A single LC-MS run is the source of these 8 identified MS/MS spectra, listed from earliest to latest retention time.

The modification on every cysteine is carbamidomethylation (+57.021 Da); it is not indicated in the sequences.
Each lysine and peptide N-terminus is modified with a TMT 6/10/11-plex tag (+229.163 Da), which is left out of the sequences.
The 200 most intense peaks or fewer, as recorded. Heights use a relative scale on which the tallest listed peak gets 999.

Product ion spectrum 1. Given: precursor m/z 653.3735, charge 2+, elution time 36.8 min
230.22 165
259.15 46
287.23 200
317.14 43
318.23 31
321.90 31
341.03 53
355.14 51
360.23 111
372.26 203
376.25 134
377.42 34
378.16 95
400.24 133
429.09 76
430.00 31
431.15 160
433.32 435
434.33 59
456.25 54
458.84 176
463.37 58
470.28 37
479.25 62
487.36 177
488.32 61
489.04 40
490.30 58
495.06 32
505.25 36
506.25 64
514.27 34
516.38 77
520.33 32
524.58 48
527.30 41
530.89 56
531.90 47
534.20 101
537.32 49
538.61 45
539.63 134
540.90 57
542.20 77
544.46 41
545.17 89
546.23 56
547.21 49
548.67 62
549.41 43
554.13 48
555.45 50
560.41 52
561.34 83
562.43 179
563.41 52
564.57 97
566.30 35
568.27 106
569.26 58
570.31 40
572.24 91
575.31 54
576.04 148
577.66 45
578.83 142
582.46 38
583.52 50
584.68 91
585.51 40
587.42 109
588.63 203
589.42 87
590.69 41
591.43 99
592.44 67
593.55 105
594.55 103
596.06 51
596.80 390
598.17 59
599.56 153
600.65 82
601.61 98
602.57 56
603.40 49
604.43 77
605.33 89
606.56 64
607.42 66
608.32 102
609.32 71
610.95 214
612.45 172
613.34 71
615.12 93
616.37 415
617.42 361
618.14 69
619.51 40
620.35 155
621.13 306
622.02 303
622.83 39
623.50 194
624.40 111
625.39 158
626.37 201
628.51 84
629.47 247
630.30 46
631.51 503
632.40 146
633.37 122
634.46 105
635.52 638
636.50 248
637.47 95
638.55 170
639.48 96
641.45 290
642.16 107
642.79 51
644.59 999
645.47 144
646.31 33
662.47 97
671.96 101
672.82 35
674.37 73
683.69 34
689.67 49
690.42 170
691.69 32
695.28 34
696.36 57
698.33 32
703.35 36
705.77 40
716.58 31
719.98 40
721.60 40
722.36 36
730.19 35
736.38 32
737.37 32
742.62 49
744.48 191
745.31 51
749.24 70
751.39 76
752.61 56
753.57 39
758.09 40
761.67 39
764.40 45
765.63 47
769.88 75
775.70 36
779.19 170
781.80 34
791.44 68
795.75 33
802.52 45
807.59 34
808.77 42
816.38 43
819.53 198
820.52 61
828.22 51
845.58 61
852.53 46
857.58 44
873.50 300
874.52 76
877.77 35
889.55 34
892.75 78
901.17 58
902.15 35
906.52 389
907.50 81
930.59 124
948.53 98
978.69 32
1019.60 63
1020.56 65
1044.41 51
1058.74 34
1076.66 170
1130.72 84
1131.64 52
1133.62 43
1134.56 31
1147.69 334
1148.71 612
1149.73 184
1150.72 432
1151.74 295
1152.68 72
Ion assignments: 376.25 is y1 +K, 433.32 is y2 +G, 562.43 is y3 +E, 690.42 is y4 +Q, 819.53 is y5 +E, 906.52 is y6 +S, 1019.60 is y7 +I, 287.23 is b1 +G, 400.24 is b2 +I, 487.36 is b3 +S, 616.37 is b4 +E, 744.48 is b5 +Q, 873.50 is b6 +E, 930.59 is b7 +G, 372.26 is a2, 644.59 is parent-H2O++, 377.42 is y1 M+1, 434.33 is y2 M+1, 488.32 is b3 M+1, 563.41 is y3 M+1, 745.31 is b5 M+1, 820.52 is y5 M+1, 874.52 is b6 M+1, 907.50 is y6 M+1
Suggested sequence: GISEQEGK
Probability: 99%

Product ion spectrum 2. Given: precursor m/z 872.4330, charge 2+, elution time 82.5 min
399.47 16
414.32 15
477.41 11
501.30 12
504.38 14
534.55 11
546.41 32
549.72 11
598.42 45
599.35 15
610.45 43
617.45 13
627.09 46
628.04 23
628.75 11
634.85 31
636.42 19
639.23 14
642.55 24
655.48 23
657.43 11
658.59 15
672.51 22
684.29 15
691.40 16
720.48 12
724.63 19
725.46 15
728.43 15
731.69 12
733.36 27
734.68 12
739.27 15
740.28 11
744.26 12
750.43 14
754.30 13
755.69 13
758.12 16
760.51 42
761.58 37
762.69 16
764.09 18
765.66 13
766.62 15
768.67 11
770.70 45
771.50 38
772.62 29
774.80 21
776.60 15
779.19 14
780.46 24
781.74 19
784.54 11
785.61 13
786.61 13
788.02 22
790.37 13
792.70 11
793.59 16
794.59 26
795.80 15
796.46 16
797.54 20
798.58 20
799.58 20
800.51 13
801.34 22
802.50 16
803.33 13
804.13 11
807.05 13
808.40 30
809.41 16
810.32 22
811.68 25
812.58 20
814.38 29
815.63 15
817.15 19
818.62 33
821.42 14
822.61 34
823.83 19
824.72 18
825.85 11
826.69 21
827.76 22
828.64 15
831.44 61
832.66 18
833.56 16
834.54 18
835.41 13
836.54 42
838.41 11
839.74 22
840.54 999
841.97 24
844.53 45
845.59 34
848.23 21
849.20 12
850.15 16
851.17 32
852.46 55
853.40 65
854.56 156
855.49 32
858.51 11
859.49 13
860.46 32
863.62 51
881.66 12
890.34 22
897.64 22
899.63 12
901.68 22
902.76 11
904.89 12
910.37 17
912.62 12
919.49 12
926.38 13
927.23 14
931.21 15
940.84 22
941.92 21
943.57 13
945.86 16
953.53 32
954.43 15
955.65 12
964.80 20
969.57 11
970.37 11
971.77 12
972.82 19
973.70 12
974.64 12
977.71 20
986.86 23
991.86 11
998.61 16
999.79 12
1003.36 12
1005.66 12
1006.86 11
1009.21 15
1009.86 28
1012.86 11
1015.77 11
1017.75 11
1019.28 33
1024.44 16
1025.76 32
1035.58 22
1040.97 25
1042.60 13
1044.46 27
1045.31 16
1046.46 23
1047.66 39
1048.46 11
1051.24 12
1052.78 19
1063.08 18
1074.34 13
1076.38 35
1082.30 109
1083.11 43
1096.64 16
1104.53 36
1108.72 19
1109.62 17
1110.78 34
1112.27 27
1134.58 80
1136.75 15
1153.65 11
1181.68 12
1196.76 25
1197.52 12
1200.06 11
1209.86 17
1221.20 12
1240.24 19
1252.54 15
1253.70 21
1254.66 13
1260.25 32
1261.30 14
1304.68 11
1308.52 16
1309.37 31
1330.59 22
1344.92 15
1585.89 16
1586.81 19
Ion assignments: 610.45 is y3 +SM(+15.99)K, 854.56 is y5 +ED, 1330.59 is y9, 1134.58 is b8, 836.54 is y5-H2O, 855.49 is y5 M+1
Suggested sequence: ALSMEEEDSM(+15.99)K
Probability: 85%
Other possibilities: something unlisted (confidence 15%)

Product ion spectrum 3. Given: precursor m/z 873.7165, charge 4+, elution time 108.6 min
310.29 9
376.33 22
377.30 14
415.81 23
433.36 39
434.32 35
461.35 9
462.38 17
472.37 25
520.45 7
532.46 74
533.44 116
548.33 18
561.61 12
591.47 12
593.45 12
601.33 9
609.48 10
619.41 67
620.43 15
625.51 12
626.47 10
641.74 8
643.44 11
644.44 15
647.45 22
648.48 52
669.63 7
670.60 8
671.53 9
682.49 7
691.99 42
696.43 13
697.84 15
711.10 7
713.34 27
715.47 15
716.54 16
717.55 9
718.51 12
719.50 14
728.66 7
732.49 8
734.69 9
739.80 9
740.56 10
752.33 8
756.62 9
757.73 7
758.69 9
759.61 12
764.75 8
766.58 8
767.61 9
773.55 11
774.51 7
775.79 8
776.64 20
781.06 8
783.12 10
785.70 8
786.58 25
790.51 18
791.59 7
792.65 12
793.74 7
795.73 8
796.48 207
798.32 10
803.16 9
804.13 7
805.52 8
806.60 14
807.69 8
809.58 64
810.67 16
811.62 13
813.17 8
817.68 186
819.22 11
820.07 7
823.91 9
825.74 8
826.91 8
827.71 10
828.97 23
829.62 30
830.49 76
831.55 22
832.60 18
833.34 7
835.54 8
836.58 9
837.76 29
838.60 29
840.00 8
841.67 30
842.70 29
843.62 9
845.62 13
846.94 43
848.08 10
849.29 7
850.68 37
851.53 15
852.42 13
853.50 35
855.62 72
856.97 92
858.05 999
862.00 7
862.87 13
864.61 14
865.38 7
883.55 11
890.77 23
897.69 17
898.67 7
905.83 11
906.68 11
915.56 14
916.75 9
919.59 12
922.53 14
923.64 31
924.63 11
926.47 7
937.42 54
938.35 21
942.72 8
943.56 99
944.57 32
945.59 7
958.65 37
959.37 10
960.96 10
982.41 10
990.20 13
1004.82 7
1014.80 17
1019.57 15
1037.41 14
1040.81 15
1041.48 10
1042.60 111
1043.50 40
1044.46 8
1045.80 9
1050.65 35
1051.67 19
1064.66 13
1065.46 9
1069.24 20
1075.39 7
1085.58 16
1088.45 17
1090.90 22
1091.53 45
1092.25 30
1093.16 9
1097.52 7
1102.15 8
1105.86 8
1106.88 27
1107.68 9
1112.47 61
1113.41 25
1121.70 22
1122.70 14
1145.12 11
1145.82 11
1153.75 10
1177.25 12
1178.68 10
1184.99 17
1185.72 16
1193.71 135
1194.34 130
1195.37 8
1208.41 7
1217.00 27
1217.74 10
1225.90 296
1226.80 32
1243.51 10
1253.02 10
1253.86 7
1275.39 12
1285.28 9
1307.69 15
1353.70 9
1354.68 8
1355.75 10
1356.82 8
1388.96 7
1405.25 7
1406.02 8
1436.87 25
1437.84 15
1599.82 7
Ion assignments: 923.64 is y8, 890.77 is y16++, 1225.90 is y20++, 817.68 is y20+++, 619.41 is b4, 830.49 is b7 +PGG, 943.56 is b8 +L, 1042.60 is b9 +V, 856.97 is b13++, 809.58 is y7-NH3, 433.36 is a2, 620.43 is b4 M+1, 810.67 is y7-NH3 M+1, 831.55 is b7 M+1, 924.63 is y8 M+1, 944.57 is b8 M+1, 1043.50 is b9 M+1
Suggested sequence: ACSAPGGLVPSEKPPTM(+15.99)SQAQPSIPRPTR
Probability: 99%

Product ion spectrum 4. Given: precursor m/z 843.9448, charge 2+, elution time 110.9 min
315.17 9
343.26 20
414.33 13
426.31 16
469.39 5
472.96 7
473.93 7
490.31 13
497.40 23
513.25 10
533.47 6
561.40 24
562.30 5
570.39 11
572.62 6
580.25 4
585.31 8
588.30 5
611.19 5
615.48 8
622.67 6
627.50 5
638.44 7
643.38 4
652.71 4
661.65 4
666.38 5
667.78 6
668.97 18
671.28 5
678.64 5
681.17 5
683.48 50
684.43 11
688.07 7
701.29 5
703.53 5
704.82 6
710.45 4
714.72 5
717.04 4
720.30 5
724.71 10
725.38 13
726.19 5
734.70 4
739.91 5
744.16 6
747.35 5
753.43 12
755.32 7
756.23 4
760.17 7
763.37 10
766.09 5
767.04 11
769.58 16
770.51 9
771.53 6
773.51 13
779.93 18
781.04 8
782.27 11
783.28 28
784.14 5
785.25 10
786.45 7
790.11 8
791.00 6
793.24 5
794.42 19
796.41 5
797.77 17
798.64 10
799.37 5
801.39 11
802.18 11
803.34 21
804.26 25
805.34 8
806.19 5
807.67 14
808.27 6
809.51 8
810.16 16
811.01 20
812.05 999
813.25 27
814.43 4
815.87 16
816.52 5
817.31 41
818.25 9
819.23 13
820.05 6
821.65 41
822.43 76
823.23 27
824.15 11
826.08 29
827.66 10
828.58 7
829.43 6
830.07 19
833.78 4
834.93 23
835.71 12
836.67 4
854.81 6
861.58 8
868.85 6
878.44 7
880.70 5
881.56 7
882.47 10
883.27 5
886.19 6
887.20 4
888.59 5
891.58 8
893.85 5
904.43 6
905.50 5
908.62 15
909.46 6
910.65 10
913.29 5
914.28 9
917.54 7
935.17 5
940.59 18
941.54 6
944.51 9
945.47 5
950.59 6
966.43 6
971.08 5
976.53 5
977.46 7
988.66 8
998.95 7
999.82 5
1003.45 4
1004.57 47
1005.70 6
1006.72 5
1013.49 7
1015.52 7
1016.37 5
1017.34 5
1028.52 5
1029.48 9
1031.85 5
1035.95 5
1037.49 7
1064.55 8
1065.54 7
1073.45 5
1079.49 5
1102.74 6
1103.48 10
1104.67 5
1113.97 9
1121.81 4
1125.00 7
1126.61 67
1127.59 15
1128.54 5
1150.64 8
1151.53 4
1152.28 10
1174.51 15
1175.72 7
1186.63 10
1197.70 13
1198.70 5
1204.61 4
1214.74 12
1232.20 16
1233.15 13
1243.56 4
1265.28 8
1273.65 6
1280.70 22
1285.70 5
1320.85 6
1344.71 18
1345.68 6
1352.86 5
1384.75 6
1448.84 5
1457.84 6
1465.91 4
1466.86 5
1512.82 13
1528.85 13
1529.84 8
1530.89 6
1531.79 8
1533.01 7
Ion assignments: 683.48 is y6, 1126.61 is y10, 343.26 is b1 +L, 561.40 is b3 +M(+15.99)A, 1004.57 is b7, 834.93 is parent-H2O++, 562.30 is b3 M+1, 684.43 is y6 M+1, 1005.70 is b7 M+1, 1127.59 is y10 M+1
Suggested sequence: LM(+15.99)APGCEPLAVQR
Probability: 98%

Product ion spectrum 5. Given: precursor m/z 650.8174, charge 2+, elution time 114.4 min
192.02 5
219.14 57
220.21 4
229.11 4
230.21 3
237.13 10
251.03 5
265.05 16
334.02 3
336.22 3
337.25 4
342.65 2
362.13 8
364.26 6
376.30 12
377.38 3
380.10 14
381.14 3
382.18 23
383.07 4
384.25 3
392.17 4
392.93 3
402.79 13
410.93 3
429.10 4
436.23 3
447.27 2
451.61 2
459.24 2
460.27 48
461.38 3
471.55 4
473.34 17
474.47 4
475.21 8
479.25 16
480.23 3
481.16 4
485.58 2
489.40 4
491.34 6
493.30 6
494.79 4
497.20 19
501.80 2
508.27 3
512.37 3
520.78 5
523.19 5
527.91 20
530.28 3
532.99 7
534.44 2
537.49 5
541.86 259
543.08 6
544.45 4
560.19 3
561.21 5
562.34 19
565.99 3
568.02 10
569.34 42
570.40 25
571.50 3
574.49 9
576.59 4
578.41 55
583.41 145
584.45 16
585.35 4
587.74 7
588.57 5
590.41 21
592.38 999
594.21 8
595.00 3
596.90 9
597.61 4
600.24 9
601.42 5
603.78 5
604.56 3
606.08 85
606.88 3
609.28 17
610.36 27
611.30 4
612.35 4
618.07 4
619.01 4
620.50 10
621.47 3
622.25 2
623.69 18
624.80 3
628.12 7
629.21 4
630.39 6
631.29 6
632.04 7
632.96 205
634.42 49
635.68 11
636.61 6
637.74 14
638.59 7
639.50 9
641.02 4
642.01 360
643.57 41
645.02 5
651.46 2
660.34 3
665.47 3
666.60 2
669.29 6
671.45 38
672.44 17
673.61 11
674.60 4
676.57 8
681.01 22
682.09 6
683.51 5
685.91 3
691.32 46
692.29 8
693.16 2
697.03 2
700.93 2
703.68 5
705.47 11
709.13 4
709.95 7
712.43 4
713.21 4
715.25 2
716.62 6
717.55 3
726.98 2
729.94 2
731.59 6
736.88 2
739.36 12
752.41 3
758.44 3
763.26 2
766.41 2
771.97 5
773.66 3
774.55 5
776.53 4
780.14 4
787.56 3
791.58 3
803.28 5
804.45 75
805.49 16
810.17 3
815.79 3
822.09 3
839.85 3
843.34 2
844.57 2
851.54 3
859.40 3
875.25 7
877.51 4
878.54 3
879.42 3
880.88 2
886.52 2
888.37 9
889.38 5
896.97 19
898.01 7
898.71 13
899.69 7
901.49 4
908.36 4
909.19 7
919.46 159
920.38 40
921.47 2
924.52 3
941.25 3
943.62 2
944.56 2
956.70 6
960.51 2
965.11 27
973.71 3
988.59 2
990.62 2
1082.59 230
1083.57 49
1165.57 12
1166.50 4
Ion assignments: 219.14 is y2 +TV, 382.18 is y3 +Y, 610.36 is y5 +LD, 691.32 is b4, 804.45 is b5 +L, 919.46 is b6 +D, 1082.59 is b7 +Y, 642.01 is parent-H2O++, 383.07 is y3 M+1, 611.30 is y5 M+1, 692.29 is b4 M+1, 805.49 is b5 M+1, 920.38 is b6 M+1, 1083.57 is b7 M+1
Suggested sequence: M(+15.99)NAELDYTV
Probability: 99%

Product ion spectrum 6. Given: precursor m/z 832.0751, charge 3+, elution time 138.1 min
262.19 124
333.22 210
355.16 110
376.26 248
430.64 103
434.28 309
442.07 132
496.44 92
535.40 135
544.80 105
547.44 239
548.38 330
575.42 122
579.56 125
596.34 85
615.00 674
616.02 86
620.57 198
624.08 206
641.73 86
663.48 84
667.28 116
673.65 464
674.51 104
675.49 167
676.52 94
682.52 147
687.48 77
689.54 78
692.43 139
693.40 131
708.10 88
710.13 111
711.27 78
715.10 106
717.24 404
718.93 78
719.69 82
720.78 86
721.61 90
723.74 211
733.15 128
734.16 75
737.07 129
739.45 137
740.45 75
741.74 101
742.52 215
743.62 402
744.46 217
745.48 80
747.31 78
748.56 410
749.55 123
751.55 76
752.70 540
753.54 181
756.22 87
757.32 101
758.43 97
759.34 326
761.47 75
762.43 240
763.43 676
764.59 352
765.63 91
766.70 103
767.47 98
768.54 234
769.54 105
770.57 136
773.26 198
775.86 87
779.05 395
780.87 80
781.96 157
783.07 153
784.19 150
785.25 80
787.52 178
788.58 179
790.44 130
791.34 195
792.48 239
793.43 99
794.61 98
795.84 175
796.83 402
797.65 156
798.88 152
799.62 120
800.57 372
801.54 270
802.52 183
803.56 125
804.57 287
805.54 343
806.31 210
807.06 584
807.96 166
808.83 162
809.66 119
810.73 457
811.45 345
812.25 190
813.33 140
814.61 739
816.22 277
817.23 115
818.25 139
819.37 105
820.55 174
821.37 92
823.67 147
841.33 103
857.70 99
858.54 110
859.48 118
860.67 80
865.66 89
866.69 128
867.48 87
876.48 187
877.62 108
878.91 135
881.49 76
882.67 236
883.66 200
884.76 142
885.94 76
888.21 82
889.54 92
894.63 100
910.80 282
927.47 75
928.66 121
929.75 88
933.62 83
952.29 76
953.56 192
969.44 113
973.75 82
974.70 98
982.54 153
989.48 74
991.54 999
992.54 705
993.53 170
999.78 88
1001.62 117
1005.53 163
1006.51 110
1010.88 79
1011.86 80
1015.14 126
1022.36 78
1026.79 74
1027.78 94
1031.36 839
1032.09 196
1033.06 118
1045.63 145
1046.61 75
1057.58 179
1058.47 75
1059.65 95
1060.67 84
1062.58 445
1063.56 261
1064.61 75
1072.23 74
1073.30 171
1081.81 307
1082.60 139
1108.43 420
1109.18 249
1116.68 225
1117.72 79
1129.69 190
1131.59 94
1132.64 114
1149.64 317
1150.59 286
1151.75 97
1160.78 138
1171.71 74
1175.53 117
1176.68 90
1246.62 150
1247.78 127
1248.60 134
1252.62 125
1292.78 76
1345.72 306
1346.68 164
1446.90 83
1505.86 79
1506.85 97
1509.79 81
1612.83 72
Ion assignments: 262.19 is y2 +SR, 333.22 is y3 +A, 434.28 is y4 +T, 547.44 is y5 +L, 675.49 is y6 +Q, 762.43 is y7 +S, 876.48 is y8 +N, 1005.53 is y9 +E, 1062.58 is y10 +G, 1149.64 is y11 +S, 575.42 is y11++, 1248.60 is y12 +V, 752.70 is y15++ +PSA, 866.69 is y17++ +PM, 692.43 is b4, 763.43 is b5 +A, 991.54 is b7 +PM, 1175.53 is b9 +PS, 1246.62 is b10 +A, 1345.72 is b11 +V, 673.65 is b11++, 717.24 is b12++ +S, 974.70 is b17++, 1031.36 is b18++ +L, 1081.81 is b19++ +T, 1160.78 is b21++ +AS, 859.48 is y8-NH3, 535.40 is a3, 676.52 is y6 M+1, 764.59 is b5 M+1, 860.67 is y8-NH3 M+1, 877.62 is y8 M+1, 992.54 is b7 M+1, 1006.51 is y9 M+1, 1063.56 is y10 M+1, 1150.59 is y11 M+1, 1176.68 is b9 M+1, 1247.78 is b10 M+1, 1346.68 is b11 M+1
Suggested sequence: EGFEAPMPSAVSGENSQLTASR
Probability: 99%

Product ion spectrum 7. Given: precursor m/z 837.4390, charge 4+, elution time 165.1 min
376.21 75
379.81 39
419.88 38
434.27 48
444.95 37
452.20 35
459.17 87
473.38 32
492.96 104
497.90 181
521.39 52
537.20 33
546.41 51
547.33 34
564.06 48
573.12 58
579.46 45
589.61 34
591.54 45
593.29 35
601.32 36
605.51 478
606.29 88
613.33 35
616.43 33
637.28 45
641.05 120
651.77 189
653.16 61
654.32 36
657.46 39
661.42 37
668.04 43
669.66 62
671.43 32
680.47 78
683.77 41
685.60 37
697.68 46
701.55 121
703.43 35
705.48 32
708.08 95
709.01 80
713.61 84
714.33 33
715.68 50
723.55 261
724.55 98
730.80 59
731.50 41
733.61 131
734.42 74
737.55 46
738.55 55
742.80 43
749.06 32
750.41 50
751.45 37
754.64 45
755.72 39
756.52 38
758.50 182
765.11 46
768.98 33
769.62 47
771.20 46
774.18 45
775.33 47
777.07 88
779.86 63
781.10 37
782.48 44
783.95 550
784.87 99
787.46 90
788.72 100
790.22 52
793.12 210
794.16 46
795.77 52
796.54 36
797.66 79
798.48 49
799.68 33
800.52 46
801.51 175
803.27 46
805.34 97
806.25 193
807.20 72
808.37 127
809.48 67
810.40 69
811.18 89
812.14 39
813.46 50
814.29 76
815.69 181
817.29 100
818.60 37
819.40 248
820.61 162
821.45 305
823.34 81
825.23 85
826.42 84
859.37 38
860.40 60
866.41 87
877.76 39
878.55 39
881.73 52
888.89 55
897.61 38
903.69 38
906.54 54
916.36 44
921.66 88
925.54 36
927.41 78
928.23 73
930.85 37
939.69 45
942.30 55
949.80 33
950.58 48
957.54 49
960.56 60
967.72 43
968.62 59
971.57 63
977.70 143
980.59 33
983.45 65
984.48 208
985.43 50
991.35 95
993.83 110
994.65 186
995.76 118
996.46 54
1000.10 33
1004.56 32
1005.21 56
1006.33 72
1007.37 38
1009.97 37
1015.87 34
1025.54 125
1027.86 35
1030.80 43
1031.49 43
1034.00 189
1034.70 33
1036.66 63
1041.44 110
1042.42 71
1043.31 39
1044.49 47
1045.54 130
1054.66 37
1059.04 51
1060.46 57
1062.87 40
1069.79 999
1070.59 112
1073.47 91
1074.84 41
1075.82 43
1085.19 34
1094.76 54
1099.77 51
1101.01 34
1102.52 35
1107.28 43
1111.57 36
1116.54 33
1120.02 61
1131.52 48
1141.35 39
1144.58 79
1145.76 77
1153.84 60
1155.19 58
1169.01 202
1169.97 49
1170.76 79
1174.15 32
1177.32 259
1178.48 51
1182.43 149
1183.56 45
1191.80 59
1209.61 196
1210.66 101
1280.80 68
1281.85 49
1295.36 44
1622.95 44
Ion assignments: 661.42 is y6, 758.50 is y7 +P, 984.48 is y9 +PE, 492.96 is y9++, 1041.44 is y10 +G, 1209.61 is y12 +PA, 605.51 is y12++, 641.05 is y13++ +A, 1177.32 is y24++, 866.41 is b6, 994.65 is b7 +Q, 497.90 is b7++, 651.77 is b10++ +PPL, 977.70 is b17++, 1034.00 is b18++ +L, 1069.79 is b19++ +A, 1182.43 is b22++ +PAG, 701.55 is b5-H2O, 985.43 is y9 M+1, 995.76 is b7 M+1, 1042.42 is y10 M+1, 1210.66 is y12 M+1
Suggested sequence: HIAPAFQPPLPPTDGNALAPAGPEPPSQSSR
Probability: 90%

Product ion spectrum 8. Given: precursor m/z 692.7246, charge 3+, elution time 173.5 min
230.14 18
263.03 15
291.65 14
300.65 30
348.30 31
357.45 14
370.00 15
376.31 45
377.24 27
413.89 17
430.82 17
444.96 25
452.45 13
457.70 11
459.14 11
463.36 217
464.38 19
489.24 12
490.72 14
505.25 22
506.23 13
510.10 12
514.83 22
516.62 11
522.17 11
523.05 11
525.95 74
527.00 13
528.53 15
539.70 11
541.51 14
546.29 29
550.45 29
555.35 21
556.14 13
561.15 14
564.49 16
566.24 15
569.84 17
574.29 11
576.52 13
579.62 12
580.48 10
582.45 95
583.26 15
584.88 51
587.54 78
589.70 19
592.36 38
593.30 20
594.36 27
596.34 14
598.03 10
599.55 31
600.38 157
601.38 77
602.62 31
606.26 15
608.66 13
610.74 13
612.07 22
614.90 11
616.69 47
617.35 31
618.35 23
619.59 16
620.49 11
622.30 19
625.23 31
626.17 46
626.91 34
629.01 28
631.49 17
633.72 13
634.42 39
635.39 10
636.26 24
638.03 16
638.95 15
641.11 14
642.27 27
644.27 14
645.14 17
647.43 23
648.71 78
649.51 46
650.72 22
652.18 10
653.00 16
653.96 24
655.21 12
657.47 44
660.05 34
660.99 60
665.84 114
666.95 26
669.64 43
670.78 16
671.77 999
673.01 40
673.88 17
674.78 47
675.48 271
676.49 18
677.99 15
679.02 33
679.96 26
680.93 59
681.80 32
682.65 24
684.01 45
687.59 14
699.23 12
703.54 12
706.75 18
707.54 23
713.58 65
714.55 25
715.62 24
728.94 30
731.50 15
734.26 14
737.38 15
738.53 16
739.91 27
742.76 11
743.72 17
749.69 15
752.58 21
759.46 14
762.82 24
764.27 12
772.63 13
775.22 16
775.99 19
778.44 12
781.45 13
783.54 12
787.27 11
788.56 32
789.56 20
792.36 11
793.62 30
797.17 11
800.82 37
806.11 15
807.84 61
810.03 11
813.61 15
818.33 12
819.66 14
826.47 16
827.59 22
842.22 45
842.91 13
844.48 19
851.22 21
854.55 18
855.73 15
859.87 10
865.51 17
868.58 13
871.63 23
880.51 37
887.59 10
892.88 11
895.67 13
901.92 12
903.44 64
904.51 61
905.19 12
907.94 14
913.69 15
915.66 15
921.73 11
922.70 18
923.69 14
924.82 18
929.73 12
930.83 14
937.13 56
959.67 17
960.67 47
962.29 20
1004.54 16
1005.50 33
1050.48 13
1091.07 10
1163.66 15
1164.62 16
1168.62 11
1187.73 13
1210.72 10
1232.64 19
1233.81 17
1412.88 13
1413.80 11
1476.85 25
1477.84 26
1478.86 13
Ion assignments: 376.31 is y1 +K, 463.36 is y2 +S, 600.38 is y3 +H, 713.58 is y4 +L, 587.54 is y8++, 592.36 is b3 +FQS, 788.56 is b5 +PV, 903.44 is b6 +D, 582.45 is b8++ +M(+15.99)L, 1476.85 is b11 +SIL, 464.38 is y2 M+1, 593.30 is b3 M+1, 601.38 is y3 M+1, 714.55 is y4 M+1, 789.56 is b5 M+1, 1477.84 is b11 M+1
Suggested sequence: FQSPVDM(+15.99)LSILHSK
Probability: 99%

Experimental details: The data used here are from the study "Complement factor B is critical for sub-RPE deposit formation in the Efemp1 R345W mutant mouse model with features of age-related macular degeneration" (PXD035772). The biological material was derived from Mus musculus. For digestion, trypsin was used. The peptide ions were fragmented by CID; the mass spectrometer was Orbitrap Fusion Lumos. Fragments were measured at unit resolution, so match them within 0.5 m/z.